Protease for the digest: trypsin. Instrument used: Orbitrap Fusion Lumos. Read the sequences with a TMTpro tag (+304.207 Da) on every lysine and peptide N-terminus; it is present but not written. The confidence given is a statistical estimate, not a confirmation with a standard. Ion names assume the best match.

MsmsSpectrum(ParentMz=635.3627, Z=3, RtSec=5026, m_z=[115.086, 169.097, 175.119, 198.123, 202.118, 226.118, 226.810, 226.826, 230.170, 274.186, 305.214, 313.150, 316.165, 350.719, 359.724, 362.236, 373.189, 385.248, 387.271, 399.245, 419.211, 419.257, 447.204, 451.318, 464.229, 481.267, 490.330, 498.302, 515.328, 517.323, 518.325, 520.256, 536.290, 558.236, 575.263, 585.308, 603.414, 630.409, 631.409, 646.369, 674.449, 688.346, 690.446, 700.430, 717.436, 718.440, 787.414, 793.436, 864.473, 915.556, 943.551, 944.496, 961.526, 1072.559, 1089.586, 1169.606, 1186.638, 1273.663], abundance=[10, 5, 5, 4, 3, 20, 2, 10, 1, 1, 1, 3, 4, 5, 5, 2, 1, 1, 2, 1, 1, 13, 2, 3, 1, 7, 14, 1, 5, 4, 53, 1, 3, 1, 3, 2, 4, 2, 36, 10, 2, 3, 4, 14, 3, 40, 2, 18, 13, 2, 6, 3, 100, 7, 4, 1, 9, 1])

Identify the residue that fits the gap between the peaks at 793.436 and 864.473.
It works out to 71.037, which fits alanine (A) (residue mass 71.037).

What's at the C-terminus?
Arginine (R).

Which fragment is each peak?
169.097 -> internal-PA | 175.119 -> y1 | 198.123 -> internal-PQ-CO | 226.118 -> internal-PQ | 274.186 -> y2 | 305.214 -> tag ion | 313.150 -> internal-SPQ | 316.165 -> internal-PAF | 362.236 -> b1 | 373.189 -> internal-MQL | 387.271 -> y3 | 419.257 -> b2 | 447.204 -> internal-PAFM | 481.267 -> y8^2+ | 490.330 -> a3 | 498.302 -> y4-NH3 | 515.328 -> y4 | 518.325 -> b3 | 520.256 -> internal-FMQL | 575.263 -> internal-PAFMQ | 585.308 -> y10-NH3^2+ | 603.414 -> a4 | 631.409 -> b4 | 646.369 -> y5 | 688.346 -> internal-PAFMQL | 690.446 -> a5 | 700.430 -> b5-H2O | 718.440 -> b5 | 793.436 -> y6 | 864.473 -> y7 | 915.556 -> a7 | 943.551 -> b7 | 944.496 -> y8-NH3 | 961.526 -> y8 | 1072.559 -> y9-NH3 | 1089.586 -> y9 | 1169.606 -> y10-NH3 | 1186.638 -> y10 | 1273.663 -> y11

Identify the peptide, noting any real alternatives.
* GGVISPQPAFMQLVR (confidence 0.99)

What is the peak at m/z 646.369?
Identity of m/z 646.369: y5 - the last 5 residues (MQLVR), charge 1+.

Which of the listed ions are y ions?
y1, y2, y3, y4, y5, y6, y7, y8, y9, y10 and y11.